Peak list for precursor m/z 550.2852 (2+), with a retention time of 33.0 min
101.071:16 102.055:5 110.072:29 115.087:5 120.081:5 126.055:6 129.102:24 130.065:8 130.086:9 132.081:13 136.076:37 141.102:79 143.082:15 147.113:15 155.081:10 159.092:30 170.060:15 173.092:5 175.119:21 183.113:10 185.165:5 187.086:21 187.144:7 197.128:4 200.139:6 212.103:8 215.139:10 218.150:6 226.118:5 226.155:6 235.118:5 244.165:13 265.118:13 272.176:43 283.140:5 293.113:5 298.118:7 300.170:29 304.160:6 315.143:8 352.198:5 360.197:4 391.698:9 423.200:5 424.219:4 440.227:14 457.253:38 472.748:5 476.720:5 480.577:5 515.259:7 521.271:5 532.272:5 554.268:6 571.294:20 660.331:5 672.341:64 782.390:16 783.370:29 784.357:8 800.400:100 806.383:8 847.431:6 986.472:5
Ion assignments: 175.119 -> y1 +R, 360.197 -> y3 +NA, 457.253 -> y4 +P, 571.294 -> y5 +N, 672.341 -> y6 +T, 800.400 -> y7 +Q, 986.472 -> y8 +W, 300.170 -> b2 +LW, 440.227 -> y4-NH3, 554.268 -> y5-NH3, 782.390 -> y7-H2O, 783.370 -> y7-NH3, 391.698 -> y7-H2O++, 272.176 -> a2, 212.103 -> int NP, 283.140 -> int PNA, 315.143 -> int WQ, 101.071 -> immonium Q, 159.092 -> immonium W
Ranked matches:
1) LWQTNPNAR - near certain, 99%
PTMs: none | Molecular formula: C48H74N16O14 | Monoisotopic mass: 1098.5570 Da | Bond coverage: 7 of 8 | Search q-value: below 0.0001 | From protein: LD17611p (U3-55K, Q8MSW9) | Species: Drosophila melanogaster | Measured neutral mass: 1098.556 Da | Order not shown by the fragments: N7-A8

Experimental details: The sample was prepared from Drosophila melanogaster. The proteins were cleaved with trypsin. For these measurements the instrument was Q Exactive and fragmentation was done by HCD.